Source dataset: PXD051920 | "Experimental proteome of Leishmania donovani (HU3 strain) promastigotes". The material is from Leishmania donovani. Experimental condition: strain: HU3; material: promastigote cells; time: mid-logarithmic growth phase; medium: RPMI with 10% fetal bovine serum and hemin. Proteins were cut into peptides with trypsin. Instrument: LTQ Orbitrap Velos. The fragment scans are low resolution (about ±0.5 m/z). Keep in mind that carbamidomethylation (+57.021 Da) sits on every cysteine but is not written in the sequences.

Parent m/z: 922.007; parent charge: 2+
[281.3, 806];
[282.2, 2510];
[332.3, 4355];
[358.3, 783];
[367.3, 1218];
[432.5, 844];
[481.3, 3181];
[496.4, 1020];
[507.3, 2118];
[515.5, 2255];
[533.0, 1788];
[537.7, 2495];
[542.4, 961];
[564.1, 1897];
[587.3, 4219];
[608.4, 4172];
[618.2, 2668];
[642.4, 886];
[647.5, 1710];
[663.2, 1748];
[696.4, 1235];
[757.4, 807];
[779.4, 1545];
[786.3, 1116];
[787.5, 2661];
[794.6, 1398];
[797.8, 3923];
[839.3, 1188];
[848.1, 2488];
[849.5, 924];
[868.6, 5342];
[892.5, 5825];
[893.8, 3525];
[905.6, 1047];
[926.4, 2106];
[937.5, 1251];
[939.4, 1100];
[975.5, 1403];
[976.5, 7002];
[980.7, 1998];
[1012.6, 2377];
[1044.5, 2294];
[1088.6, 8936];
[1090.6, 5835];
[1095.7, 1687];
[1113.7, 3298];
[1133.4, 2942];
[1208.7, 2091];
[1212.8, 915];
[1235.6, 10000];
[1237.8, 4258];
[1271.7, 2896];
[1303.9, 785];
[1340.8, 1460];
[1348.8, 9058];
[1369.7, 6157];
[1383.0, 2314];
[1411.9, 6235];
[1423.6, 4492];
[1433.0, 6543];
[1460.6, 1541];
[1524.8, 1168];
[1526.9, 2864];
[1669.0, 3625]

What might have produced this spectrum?
AAAPAIIFIDEIDAIGSR - 99%

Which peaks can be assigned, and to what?
432.5  y4
608.4  b7
618.2  y6 or y11++
868.6  b9
975.5  y9
1088.6  y10
1235.6  y11
1340.8  b13
1348.8  y12
1411.9  b14
1524.8  b15
1669.0  b17